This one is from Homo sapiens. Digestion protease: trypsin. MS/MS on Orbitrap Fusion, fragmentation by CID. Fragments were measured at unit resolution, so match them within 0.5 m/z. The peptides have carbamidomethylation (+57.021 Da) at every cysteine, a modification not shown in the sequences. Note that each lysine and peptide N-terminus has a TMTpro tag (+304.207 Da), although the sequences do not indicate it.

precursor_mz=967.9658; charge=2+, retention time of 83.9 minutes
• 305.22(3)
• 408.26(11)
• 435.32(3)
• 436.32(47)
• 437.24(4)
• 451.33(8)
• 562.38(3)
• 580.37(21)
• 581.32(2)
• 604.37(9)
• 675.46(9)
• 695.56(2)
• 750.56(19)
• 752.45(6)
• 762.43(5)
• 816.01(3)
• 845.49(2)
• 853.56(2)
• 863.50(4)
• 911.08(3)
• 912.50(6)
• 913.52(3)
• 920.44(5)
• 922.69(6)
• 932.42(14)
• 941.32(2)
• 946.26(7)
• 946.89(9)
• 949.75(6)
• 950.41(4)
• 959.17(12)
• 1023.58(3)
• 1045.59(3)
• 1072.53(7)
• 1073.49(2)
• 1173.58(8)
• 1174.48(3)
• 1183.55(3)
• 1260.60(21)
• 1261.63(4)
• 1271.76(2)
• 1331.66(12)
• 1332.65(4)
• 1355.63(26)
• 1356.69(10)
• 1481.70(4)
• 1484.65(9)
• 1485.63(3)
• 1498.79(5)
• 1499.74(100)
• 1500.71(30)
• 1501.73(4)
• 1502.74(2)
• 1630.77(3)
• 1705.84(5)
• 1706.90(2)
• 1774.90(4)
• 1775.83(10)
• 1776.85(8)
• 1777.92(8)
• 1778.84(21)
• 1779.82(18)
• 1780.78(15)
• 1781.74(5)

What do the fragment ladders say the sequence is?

The precursor ion at m/z 967.9658 carries charge 2+, so its neutral mass is 1933.917 Da.

From a start of water plus a proton (19.018), the y ions read from the C-terminal end:
y1 451.33: +432.31 = K(+304.21)
y2 580.37: +129.04 = E
y3 695.56: +115.19 = D
y4 752.45: +56.89 = G
y5 912.50: +160.05 = C(+57.02)
y6 1072.53: +160.03 = C(+57.02)
y7 1173.58: +101.05 = T
y8 1260.60: +87.02 = S
y9 1331.66: +71.06 = A
y11 1499.74: +168.08 = possibly A + P (order not shown)
What is left from the last y ion to MH+: 435.18 = M with the terminal +304.21

b ladder, starting at 1.007 for a proton, read from the N-terminus:
b1 436.32: +435.31 = M with the terminal +304.21
b3 604.37: +168.05 = possibly A + P (order not shown)
b4 675.46: +71.09 = A
b5 762.43: +86.97 = S
b6 863.50: +101.07 = T
b7 1023.58: +160.08 = C(+57.02)
b8 1183.55: +159.97 = C(+57.02)
b10 1355.63: +172.08 = possibly A + T, or D + G (order not shown)
b11 1484.65: +129.02 = E
Remainder from the last b ion to MH+ minus water: 432.26 = K(+304.21)

Result: M[gap 168.05]ASTCCGDEK, incomplete where a mass is shown.

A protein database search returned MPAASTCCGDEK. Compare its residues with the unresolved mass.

PA weighs 168.090, for the gap of 168.05.
Peptide mass: 1933.919 Da (calculated).

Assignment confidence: secure, 99%
Peak assignments:
y11: 1499.74
b1: 436.32
y11 iso1: 1500.71
b10: 1355.63
y2: 580.37
y8: 1260.60
y11++: 750.56
y9: 1331.66
p-H2O++: 959.17
a1: 408.26
b10 iso1: 1356.69
b4: 675.46
b3: 604.37
b11: 1484.65
y7: 1173.58
y1: 451.33
y6: 1072.53
y4: 752.45
y5: 912.50
b5: 762.43
y8 iso1: 1261.63
b6: 863.50
b1 iso1: 437.24
y11-H2O: 1481.70
y9 iso1: 1332.65
y2-H2O: 562.38
b11 iso1: 1485.63
y7 iso1: 1174.48
b7: 1023.58
y5 iso1: 913.52
b8: 1183.55
y6 iso1: 1073.49
y2 iso1: 581.32
y3: 695.56
b6-H2O: 845.49